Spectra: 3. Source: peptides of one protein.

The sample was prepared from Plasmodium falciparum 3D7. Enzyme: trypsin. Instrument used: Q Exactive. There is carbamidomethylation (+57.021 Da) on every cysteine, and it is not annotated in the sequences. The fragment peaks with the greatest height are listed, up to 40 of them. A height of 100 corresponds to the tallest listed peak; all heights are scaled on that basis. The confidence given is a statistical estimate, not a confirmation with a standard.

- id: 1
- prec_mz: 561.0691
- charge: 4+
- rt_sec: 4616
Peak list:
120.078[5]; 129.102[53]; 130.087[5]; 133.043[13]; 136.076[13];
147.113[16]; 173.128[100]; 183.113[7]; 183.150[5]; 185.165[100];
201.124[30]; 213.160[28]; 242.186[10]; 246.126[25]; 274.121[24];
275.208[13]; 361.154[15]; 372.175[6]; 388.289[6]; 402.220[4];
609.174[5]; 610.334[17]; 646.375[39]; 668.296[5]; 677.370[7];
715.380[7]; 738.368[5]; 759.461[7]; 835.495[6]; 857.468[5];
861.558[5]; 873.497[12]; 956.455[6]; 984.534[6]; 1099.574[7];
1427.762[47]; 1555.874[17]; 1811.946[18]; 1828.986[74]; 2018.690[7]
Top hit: VLSICIKPLTDQNIEELKK (prob. 99%)
Explained peaks:
129.102 → y1-H2O
130.087 → y1-NH3
133.043 → imm C(cam)
147.113 → y1
173.128 → internal LS-CO
183.113 → internal LS-H2O
185.165 → a2
201.124 → internal LS
213.160 → b2
242.186 → internal IK
246.126 → internal IC-CO
274.121 → internal IC
275.208 → y2
361.154 → internal SIC
372.175 → internal IEE
388.289 → y3
610.334 → y15+++
646.375 → y5
759.461 → y6
873.497 → y7
984.534 → y8-NH3
1099.574 → y9-NH3
1427.762 → y12
1555.874 → y13
1811.946 → y15-NH3
1828.986 → y15

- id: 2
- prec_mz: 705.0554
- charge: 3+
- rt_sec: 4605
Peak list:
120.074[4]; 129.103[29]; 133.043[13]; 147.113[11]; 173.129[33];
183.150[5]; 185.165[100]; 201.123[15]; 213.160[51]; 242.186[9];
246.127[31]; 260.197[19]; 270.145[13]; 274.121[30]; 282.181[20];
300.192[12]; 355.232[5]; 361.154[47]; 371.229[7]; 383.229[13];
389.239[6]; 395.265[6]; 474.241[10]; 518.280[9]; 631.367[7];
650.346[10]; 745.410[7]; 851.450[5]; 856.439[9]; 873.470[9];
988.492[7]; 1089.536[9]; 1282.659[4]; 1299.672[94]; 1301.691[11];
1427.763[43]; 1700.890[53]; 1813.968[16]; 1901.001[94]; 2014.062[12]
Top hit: VLSICIKPLTDQNIEELK (prob. 99%)
Explained peaks:
129.103 → y1-H2O
133.043 → imm C(cam)
147.113 → y1
173.129 → internal LS-CO
185.165 → a2
201.123 → internal LS
213.160 → b2
242.186 → y2-H2O
246.127 → internal IC-CO
260.197 → y2
274.121 → internal IC
282.181 → b3-H2O
300.192 → b3
361.154 → internal SIC
371.229 → y3-H2O
389.239 → y3
395.265 → b4-H2O
518.280 → y4
631.367 → y5
650.346 → y11++
745.410 → y6
856.439 → y7-NH3
873.470 → y7
988.492 → y8
1089.536 → y9
1282.659 → y11-NH3
1299.672 → y11
1427.763 → y12
1700.890 → y14
1813.968 → y15
1901.001 → y16
2014.062 → y17

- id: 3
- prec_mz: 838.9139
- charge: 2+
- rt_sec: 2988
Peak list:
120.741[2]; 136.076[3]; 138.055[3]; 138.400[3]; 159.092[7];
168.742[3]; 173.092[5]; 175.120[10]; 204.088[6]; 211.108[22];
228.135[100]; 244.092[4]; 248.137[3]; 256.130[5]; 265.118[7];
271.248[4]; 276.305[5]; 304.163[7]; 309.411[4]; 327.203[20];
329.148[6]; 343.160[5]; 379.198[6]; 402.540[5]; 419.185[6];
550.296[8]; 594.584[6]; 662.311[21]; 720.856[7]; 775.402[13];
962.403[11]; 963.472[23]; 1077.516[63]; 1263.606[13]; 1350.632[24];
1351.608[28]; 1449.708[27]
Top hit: VQVSWNSTITQEER (prob. 99%)
Explained peaks:
159.092 → imm W
175.120 → y1
211.108 → b2-NH3
228.135 → b2
304.163 → y2
327.203 → b3
662.311 → y5
775.402 → y6
963.472 → y8
1077.516 → y9
1263.606 → y10
1350.632 → y11
1449.708 → y12

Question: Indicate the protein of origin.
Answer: P-type sodium-transporting ATPase4 (ATP4, A0A143ZZK9).

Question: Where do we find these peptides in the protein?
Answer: VQVSWNSTITQEER (674-687), VLSICIKPLTDQNIEELK (704-721), VLSICIKPLTDQNIEELKK (704-722).

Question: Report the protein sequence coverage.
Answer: 3% of the protein: 33 of 1264 residues.